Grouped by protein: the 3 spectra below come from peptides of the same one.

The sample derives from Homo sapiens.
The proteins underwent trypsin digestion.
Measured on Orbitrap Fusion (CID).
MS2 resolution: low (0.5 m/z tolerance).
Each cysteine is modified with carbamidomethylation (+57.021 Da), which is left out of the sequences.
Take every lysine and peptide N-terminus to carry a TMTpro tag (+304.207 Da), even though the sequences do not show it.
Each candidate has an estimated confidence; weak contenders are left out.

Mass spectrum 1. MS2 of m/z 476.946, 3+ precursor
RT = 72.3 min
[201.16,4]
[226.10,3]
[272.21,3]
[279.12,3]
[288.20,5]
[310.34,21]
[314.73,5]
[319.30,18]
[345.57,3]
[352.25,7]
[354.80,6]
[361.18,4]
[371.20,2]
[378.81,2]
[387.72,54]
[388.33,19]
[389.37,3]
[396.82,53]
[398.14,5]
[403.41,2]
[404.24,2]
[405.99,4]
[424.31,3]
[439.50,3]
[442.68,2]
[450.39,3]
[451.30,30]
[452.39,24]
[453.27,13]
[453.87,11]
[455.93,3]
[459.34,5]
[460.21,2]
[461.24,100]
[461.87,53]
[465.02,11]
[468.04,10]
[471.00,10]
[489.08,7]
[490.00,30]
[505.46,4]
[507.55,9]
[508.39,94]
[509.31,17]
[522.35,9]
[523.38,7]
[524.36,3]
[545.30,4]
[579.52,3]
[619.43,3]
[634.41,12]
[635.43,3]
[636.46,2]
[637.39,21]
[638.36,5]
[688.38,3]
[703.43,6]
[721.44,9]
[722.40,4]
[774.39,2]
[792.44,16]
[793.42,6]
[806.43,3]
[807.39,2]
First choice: TVESAEGK
Certainty: very strong, 99%
Peak annotations:
  451.30 y1
  508.39 y2
  637.39 y3
  319.30 y3++
  354.80 y4++
  505.46 b2
  634.41 b3
  721.44 b4
  361.18 b4++
  792.44 b5
  396.82 b5++
  461.24 b6++
  490.00 b7++
  619.43 y3-H2O
  453.87 y6-H2O++
  703.43 b4-H2O
  387.72 b5-H2O++
  471.00 prec-H2O+++
  509.31 y2 M+1
  635.43 b3 M+1
  638.36 y3 M+1
  722.40 b4 M+1
  793.42 b5 M+1

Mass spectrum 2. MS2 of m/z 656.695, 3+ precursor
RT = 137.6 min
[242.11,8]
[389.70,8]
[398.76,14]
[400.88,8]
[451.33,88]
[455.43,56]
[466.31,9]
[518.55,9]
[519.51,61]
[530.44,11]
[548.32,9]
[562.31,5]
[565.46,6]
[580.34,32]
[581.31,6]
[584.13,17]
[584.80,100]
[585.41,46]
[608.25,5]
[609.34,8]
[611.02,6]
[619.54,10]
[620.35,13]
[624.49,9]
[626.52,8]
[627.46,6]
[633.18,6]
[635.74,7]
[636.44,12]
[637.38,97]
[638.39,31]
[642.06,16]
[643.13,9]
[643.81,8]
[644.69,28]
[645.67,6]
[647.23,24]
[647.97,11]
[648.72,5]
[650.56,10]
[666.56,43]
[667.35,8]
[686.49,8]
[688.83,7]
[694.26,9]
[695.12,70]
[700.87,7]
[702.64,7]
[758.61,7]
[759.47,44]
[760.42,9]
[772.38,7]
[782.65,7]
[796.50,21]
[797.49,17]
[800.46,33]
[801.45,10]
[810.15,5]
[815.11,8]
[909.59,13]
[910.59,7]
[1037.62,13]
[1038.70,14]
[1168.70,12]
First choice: YNTILQMYGEK
Certainty: very strong, 99%
Peak annotations:
  451.33 y1
  580.34 y2
  637.38 y3
  800.46 y4
  400.88 y4++
  466.31 y5++
  530.44 y6++
  796.50 b4
  398.76 b4++
  909.59 b5
  455.43 b5++
  1037.62 b6
  519.51 b6++
  1168.70 b7
  584.80 b7++
  666.56 b8++
  695.12 b9++
  759.47 b10++
  562.31 y2-H2O
  620.35 y3-NH3
  581.31 y2 M+1
  638.39 y3 M+1
  801.45 y4 M+1
  910.59 b5 M+1

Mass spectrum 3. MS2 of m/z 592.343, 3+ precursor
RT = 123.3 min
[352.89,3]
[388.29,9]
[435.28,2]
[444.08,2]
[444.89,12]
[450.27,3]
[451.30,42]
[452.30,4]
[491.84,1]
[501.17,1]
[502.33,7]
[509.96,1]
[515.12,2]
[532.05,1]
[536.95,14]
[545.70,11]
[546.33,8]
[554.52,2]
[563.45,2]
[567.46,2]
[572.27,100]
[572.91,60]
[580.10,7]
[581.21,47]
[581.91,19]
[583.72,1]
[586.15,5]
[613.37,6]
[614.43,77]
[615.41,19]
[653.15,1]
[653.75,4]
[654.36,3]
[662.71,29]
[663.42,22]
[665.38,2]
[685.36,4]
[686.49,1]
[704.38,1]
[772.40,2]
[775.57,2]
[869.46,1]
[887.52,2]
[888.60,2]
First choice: SIQAALDSAYK
Certainty: very strong, 99%
Peak annotations:
  451.30 y1
  614.43 y2
  685.36 y3
  772.40 y4
  887.52 y5
  775.57 b5
  388.29 b5++
  444.89 b6++
  502.33 b7++
  545.70 b8++
  581.21 b9++
  662.71 b10++
  572.27 y8++ or b9-H2O++
  452.30 y1 M+1
  686.49 y3 M+1

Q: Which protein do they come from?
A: TATA element modulatory factor (TMF1, P82094).

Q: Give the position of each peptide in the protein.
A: TVESAEGK (369-376), SIQAALDSAYK (655-665), YNTILQMYGEK (1052-1062).

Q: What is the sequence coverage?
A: The peptides include 30 of the 1093 residues of the protein (3%).